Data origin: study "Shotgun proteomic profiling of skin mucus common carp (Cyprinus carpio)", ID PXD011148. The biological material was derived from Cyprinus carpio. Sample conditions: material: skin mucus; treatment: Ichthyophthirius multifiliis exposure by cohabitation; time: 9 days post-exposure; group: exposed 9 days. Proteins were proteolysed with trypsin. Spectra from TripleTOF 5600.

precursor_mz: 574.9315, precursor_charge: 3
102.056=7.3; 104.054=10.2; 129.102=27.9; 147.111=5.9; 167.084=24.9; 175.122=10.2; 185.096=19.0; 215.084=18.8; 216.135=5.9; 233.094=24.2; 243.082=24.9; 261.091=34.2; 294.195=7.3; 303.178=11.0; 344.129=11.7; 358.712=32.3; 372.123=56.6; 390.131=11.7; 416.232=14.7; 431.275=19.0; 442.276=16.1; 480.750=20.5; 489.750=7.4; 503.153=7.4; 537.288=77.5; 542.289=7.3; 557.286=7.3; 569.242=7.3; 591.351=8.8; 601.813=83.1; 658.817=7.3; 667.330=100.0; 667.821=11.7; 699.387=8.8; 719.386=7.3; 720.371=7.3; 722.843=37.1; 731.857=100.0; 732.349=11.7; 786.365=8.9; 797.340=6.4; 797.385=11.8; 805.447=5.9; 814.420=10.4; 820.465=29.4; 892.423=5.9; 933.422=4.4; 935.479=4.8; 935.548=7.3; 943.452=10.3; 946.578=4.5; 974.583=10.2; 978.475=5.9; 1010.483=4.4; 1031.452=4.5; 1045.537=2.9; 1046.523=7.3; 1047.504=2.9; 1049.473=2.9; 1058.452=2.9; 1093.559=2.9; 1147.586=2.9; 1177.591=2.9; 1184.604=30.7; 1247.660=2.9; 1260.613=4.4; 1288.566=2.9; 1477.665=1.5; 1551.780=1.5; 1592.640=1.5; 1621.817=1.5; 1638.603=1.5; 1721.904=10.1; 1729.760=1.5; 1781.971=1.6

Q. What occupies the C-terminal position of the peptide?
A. Arginine [R].

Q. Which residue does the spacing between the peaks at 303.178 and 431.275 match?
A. Gap: 128.097 | Match: lysine (K) | Residue mass: 128.095

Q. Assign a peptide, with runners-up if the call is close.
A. EMEMELEDERKQR
Conf.: 99%

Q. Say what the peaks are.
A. 667.330 (y10^2), 731.857 (y11^2), 601.813 (y9^2), 537.288 (y8^2), 372.123 (b3-H2O), 722.843 (y11-H2O^2), 261.091 (b2), 358.712 (y5^2), 1184.604 (y9-H2O), 243.082 (b2-H2O), 233.094 (a2), 480.750 (y7^2), 431.275 (y3), 416.232 (y6^2), 797.385 (y12^2), 390.131 (b3), 303.178 (y2), 814.420 (y6-NH3), 943.452 (y7-NH3), 104.054 (Imm-M), 175.122 (y1), 699.387 (y5-NH3), 102.056 (a1), 294.195 (y4^2), 658.817 (y10-NH3^2)

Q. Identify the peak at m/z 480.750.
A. The signal at m/z 480.750 is annotated y7^2: the last 7 residues (EDERKQR), charge 2+.

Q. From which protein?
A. Myosin-9 (LOC109079138, A0A8C2L8W7), residues 1644 to 1656; it is shared, with other genes numbering 92.